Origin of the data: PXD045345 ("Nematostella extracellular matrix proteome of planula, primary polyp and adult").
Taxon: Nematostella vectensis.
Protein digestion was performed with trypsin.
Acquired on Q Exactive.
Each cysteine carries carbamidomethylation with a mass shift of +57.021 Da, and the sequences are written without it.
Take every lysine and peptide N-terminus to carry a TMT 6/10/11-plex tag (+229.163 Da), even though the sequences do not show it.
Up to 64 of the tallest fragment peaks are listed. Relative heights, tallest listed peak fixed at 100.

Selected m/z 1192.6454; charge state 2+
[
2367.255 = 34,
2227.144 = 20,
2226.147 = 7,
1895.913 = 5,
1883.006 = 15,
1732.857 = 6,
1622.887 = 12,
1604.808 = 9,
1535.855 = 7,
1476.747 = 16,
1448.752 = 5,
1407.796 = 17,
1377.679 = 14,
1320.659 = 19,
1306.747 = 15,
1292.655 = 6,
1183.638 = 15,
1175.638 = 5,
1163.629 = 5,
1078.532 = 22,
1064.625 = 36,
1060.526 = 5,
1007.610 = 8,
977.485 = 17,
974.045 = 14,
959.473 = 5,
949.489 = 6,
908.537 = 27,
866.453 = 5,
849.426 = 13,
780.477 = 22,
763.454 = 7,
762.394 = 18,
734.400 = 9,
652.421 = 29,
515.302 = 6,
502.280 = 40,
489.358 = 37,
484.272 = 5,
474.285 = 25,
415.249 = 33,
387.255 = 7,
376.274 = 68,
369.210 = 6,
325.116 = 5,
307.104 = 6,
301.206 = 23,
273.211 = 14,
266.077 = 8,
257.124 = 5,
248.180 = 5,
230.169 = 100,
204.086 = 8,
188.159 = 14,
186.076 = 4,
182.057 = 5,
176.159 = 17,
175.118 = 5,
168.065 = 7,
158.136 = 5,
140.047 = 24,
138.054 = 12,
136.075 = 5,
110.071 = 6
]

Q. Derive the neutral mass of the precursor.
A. Evaluating 2 × (m/z − 1.00728) gives 2383.276 Da.

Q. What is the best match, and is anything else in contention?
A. ANSPYSQTLEGVQQYLK
Certainty: 0.99
Other candidates: nothing close

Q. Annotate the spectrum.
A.
- y1, 376.274
- y2, 489.358
- y3, 652.421
- y4, 780.477
- y5, 908.537
- y6, 1007.610
- y7, 1064.625
- y9, 1306.747
- y10, 1407.796
- y11, 1535.855
- y12, 1622.887
- y14, 1883.006
- b1, 301.206
- b2, 415.249
- b3, 502.280
- b5, 762.394
- b6, 849.426
- b7, 977.485
- b8, 1078.532
- b10, 1320.659
- b11, 1377.679
- b12, 1476.747
- b13, 1604.808
- b14, 1732.857
- b15, 1895.913
- y4-NH3, 763.454
- b3-H2O, 484.272
- b7-H2O, 959.473
- b8-H2O, 1060.526
- a1, 273.211
- a2, 387.255
- a3, 474.285
- a5, 734.400
- a7, 949.489
- a10, 1292.655
- a12, 1448.752
- precursor-H2O(2+), 1183.638
- int. QQ, 257.124
- Imm-Y, 136.075
- intact tag, 230.169